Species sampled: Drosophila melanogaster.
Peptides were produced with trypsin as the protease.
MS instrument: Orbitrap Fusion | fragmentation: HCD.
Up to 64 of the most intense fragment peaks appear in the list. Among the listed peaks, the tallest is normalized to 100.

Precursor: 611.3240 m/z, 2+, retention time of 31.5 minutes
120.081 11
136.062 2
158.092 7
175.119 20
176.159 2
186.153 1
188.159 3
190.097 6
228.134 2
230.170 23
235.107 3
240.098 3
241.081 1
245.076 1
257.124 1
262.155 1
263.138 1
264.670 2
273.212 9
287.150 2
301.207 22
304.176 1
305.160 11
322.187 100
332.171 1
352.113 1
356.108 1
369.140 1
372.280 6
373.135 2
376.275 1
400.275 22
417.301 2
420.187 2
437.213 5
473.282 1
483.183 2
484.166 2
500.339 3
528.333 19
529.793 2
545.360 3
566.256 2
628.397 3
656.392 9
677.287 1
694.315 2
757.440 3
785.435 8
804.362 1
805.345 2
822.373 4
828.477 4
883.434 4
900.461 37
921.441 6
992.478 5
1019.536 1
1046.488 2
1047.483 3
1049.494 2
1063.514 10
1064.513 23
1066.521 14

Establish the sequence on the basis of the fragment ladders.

From precursor m/z 611.3240 and charge 2+, the neutral mass comes to 1220.633 Da.

Start at 19.018 (water plus a proton) and follow the y series from the C-terminus:
y1 175.119: +156.101 = R
y2 322.187: +147.068 = F
y3 437.213: +115.026 = D
y4 566.256: +129.043 = E
y5 694.315: +128.059 = Q
y6 822.373: +128.058 = Q
y7 921.441: +99.068 = V
Subtracting the last y ion from MH+: 300.20 = A with the terminal +229.16

We read the b series from the N-terminus, starting from a proton (1.007):
b1 301.207: +300.200 = A with the terminal +229.16
b2 400.275: +99.068 = V
b3 528.333: +128.058 = Q
b4 656.392: +128.059 = Q
b5 785.435: +129.043 = E
b6 900.461: +115.026 = D
MH+ less water exceeds the last b ion by 303.17, corresponding to a gap that could be F + R

The peptide assignment is (+229.16)-AVQQEDFR, for which the calculated mass is 1220.635 Da.

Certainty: 0.99
Explained peaks: 175.119: y1 +R; 322.187: y2 +F; 437.213: y3 +D; 566.256: y4 +E; 694.315: y5 +Q; 822.373: y6 +Q; 921.441: y7 +V; 301.207: b1 +(+229.16)-A; 400.275: b2 +V; 528.333: b3 +Q; 656.392: b4 +Q; 785.435: b5 +E; 900.461: b6 +D; 158.092: y1-NH3; 304.176: y2-H2O; 305.160: y2-NH3; 420.187: y3-NH3; 677.287: y5-NH3; 804.362: y6-H2O; 805.345: y6-NH3; 883.434: b6-NH3; 273.212: a1; 372.280: a2; 500.339: a3; 628.397: a4; 757.440: a5; 228.134: VQ internal; 245.076: ED internal; 257.124: QQ internal; 373.135: QED internal; 120.081: immonium F; 230.170: cleaved tag